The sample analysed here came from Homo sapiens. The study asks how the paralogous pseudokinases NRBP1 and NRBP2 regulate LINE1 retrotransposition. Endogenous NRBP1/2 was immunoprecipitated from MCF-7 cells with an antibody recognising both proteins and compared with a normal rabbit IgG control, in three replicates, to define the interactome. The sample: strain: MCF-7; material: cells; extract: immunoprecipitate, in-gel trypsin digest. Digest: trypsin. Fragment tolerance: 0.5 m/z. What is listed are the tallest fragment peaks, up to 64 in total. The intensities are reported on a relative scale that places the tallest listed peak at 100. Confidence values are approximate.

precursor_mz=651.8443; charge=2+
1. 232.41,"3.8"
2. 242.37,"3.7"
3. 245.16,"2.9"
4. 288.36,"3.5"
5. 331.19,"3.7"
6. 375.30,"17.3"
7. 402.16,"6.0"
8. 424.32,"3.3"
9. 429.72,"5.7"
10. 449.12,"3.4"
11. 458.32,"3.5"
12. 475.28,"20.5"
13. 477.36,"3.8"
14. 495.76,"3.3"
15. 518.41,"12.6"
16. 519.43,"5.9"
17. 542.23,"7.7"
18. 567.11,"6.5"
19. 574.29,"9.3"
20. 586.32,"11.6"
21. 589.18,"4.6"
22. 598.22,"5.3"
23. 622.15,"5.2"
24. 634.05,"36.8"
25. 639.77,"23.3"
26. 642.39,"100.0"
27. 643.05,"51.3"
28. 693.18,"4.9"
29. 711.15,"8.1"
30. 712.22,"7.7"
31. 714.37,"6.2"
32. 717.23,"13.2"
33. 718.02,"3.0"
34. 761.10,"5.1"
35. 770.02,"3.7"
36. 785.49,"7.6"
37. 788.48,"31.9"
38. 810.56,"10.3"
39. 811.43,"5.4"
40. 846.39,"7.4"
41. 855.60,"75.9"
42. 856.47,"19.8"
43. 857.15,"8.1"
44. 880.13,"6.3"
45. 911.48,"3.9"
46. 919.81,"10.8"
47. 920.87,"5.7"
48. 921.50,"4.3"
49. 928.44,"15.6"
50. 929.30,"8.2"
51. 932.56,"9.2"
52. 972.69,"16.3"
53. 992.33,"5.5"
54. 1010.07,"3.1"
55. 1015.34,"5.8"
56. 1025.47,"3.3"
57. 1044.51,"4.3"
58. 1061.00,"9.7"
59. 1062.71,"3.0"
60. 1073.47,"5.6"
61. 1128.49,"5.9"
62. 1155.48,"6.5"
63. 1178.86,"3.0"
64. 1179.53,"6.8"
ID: GLC[Carbamidomethyl]AIAQAE[Methyl]SLR
Probability correct: 90%
Elemental formula: C54H95N17O18S
Calculated mass: 1301.6762 Da
Mass error: -1.6 ppm
Explained intensity: 38%
From protein: Small ribosomal subunit protein uS3 (RPS3, P23396)
Neutral mass: 1301.674 Da
Fragment ions:
y2: 288.36
b3: 331.19
y3: 375.30
b4: 402.16
y4: 518.41
y4 13C: 519.43
b6: 586.32
y5: 589.18
precursor-H2O(2+): 642.39
b7: 714.37
y6: 717.23
b8: 785.49
y7: 788.48
b9-NH3: 911.48
b9: 928.44
b9 13C: 929.30
y9: 972.69
b11: 1128.49